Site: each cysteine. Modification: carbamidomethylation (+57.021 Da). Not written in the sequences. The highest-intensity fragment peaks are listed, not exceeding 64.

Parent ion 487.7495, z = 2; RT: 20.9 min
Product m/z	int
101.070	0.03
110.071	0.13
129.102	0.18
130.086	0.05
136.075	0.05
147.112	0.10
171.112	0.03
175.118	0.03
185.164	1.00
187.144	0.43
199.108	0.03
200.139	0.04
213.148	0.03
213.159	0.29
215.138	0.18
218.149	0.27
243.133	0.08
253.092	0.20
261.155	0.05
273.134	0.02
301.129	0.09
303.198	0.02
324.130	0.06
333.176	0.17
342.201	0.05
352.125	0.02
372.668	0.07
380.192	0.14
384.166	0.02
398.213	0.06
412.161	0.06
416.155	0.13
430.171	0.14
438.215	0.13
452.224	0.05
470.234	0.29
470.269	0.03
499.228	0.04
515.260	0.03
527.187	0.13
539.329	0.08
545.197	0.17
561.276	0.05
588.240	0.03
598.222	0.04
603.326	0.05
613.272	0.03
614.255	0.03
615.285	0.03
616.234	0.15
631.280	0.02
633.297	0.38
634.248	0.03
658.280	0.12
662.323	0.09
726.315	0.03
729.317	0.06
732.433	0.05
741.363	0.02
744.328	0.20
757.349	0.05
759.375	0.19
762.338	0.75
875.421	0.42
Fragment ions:
  185.16 a2+
  762.34 y6+
  875.42 y7+
  633.30 y5+
  213.16 b2+
  470.23 y4+
  218.15 y2+
  253.09 internal HD
  744.33 y6-H2O+
  129.10 y1-H2O+
  333.18 y3+
  545.20 internal EYHD
  430.17 internal EYH
  110.07 H immonium
  416.16 internal YHD
  438.22 y7++
  147.11 y1+
  301.13 internal YH
  243.13 internal LE
  372.67 y6-H2O++
  412.16 internal EYH-H2O
  324.13 internal HDA
  136.08 Y immonium
  130.09 y1-NH3+
  757.35 b6+
  342.20 b3+
  452.22 y4-H2O+
  200.14 y2-H2O+
  615.29 y5-H2O+
  273.13 internal YH-CO
Peptide: VLEYHDAK (99%)
Elemental formula: C44H67N11O14
Monoisotopic mass: 973.4869 Da
Share of listed intensity explained: 70%
Backbone bonds with an ion: 7 of 7
Source protein: Gingipain domain-containing protein (Fjoh_1556, A5FJM8)
Position in protein: 696-703
Protein's organism: Flavobacterium johnsoniae
Precursor neutral mass: 973.484 Da
Order not shown by the fragments: none
Probably co-isolated: TLPTYHNK (2+, m/z 487.26): b2+ 215.14, y2+ 261.16, y3+ 398.21, y4+ 561.28, y5+ 662.32, y6+ 759.38

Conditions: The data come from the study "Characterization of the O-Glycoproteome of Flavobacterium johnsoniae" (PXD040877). Origin (species): Flavobacterium johnsoniae UW101. Recorded for this sample: strain: UW101; extract: SDS-PAGE gel bands, trypsin digest. The proteins were cleaved with trypsin. These spectra were measured on Orbitrap Fusion Lumos.